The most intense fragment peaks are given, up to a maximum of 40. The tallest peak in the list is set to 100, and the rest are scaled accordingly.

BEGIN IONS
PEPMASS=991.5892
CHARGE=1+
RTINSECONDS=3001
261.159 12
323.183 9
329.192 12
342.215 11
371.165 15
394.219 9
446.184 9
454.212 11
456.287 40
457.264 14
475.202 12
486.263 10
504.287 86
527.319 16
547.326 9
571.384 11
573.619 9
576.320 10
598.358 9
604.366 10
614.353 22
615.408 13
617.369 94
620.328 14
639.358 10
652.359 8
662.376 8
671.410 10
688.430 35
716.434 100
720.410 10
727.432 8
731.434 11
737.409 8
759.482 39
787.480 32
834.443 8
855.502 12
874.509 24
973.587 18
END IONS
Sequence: FLKDLVASV (secure, 99%)
Modifications: none; Elemental formula: C47H78N10O13; Precursor error: +7.0 ppm; Share of listed intensity explained: 58%; Bonds covered: 6 of 8; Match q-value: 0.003; Organism: Homo sapiens
Identified fragments:
731.43	y7
261.16	b2
504.29	b4
617.37	b5
716.43	b6
787.48	b7
874.51	b8
486.26	b4-H2O
759.48	a7
973.59	p-H2O
456.29	int(KDLV)

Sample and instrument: The sample comes from Homo sapiens. Recorded for this sample: material: pancreatic islets; clinical group: non-diabetic donor; treatment: none (untreated); extract: HLA class I-bound peptides (W6/32 immunoprecipitation). A protease was not used on the sample before the peptides were measured. Acquisition instrument: timsTOF SCP.